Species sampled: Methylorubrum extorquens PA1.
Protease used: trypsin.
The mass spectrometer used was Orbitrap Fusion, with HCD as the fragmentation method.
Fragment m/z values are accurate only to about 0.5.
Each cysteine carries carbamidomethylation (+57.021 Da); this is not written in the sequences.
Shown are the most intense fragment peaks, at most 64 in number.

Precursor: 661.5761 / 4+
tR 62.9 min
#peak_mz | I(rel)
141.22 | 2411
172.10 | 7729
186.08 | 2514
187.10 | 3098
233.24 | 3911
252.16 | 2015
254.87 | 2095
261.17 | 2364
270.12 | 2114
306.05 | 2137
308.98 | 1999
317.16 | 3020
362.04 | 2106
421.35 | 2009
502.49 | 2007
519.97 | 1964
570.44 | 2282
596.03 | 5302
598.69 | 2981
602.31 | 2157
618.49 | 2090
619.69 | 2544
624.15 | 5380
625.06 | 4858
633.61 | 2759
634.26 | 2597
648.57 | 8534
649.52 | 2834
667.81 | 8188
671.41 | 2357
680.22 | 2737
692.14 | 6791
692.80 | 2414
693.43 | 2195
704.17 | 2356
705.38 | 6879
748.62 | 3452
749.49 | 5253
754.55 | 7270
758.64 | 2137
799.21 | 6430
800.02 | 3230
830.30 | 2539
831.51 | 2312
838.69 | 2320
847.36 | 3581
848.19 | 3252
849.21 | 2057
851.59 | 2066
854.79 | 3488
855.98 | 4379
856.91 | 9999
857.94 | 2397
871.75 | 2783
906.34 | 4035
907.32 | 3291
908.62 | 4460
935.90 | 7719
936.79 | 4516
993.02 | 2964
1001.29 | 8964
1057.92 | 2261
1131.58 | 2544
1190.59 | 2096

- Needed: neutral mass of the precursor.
  2642.275 Da, i.e. (m/z − 1.00728) × 4.

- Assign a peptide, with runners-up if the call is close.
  {"APTLFIMGANDHNAPGKGFAPTEMR": 0.99}

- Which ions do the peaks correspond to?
  141.22 = a2; 252.16 = b3-H2O; 270.12 = b3; 306.05 = y2; 317.16 = y5 2+; 421.35 = y12 3+; 596.03 = y11 2+; 598.69 = b18 3+; 624.15 = y18 3+; 667.81 = y19 3+; 692.14 = b13 2+; 704.17 = y6; 705.38 = y20 3+; 754.55 = y21 3+; 851.59 = y7; 871.75 = y16 2+; 908.62 = y8; 935.90 = y18 2+; 1001.29 = y19 2+; 1057.92 = y20 2+; 1131.58 = b11; 1190.59 = y11

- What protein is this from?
  Alpha/beta hydrolase (KEC54_17330, A0AAX3W9T6), residues 264 to 288; the same sequence is also encoded elsewhere (other genes: 1).